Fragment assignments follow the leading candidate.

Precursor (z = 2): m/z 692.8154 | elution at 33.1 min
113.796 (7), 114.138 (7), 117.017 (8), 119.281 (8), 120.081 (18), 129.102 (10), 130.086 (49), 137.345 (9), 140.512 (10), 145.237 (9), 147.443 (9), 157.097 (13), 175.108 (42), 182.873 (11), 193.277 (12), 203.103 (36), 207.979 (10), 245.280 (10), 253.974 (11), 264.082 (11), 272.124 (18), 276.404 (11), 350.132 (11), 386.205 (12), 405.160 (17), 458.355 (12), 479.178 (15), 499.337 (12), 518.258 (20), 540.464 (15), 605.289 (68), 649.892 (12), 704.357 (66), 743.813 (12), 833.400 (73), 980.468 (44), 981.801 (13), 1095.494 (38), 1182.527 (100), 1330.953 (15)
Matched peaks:
- y4, 518.258
- y5 +S, 605.289
- y6 +V, 704.357
- y7 +E, 833.400
- y8 +F, 980.468
- y9 +D, 1095.494
- y10 +S, 1182.527
- b2 +TT, 203.103
- b4 +SD, 405.160
- y1-18, 129.102
- y1-17, 130.086
- y3-18, 386.205
- b3-18, 272.124
- a2, 175.108
- internal-SDF, 350.132
- internal-SDFE, 479.178
- immonium F, 120.081
Top hit: TTSDFEVSNQEK (confidence 0.99)
Modifications: none | Mass error: +0.6 ppm | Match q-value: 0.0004 | Precursor neutral mass: 1383.616 Da

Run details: The biological source of the sample is Streptococcus pneumoniae. Conditions of this sample: strain: CCUG 17113; material: intact cells (surface-shaved peptides); medium: Columbia agar with 5% horse blood; time: 18 h (stationary phase); extract: trypsin surface shaving; method: Orbitrap Fusion Lumos, DDA. The proteins had been digested by trypsin.